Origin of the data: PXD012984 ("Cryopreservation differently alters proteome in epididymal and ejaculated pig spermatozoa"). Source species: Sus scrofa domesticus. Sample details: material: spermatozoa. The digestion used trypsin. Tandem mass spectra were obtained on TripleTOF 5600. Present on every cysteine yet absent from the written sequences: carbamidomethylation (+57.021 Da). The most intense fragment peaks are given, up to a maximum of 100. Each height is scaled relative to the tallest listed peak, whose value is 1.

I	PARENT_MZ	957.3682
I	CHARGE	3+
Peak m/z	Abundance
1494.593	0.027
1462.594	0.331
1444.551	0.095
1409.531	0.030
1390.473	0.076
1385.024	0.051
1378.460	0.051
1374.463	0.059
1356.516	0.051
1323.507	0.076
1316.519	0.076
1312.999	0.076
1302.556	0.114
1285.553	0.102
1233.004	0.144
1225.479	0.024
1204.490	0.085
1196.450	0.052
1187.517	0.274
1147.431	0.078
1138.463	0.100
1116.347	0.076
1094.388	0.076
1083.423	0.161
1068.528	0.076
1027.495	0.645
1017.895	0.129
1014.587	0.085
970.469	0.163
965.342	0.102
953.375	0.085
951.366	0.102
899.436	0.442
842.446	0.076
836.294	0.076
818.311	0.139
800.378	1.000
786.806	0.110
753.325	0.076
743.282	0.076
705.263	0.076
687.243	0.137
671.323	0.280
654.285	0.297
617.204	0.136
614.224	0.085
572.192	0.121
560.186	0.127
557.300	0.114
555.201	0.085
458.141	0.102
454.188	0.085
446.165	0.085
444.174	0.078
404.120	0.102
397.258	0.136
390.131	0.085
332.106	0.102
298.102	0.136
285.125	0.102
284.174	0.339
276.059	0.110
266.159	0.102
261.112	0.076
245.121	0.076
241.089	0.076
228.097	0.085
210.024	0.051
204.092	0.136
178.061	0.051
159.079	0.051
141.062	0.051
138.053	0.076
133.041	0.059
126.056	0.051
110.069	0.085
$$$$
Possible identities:
  TGSCGNGAMEEGEQCDCGAVENCIHK 99%
Error: -0.1 ppm | Cleavages seen: 20 of 25 | Neutral mass: 2869.083 Da | Residues whose order the peaks leave open: G7-A8, G12-Q14, N22-C23, H25-K26
Labelled peaks: 800.378 = y6, 1027.495 = y9, 899.436 = y7, 284.174 = y2, 1462.594 = y12, 671.323 = y5, 1187.517 = y10, 970.469 = y8, 1083.423 = y18++, 1233.004 = y22++, 687.243 = b8-H2O, 397.258 = y3, 617.204 = b7-NH3, 1017.895 = y17++, 560.186 = b6-NH3, 1302.556 = y11, 786.806 = y13-H2O++, 266.159 = y2-H2O, 951.366 = p-H2O+++, 965.342 = b10, 1285.553 = y11-NH3, 1138.463 = y20-H2O++, 1444.551 = y12-H2O, 110.069 = Imm-H, 228.097 = b3-H2O, 390.131 = internal MEE, 953.375 = y16++, 1204.490 = y21++, 444.174 = internal EGEQ, 1147.431 = y20++, 705.263 = b8, 836.294 = b9, 1094.388 = b11, 1312.999 = y23++, 1390.473 = b14-H2O, 159.079 = b2, 1356.516 = y24++, 1385.024 = y25++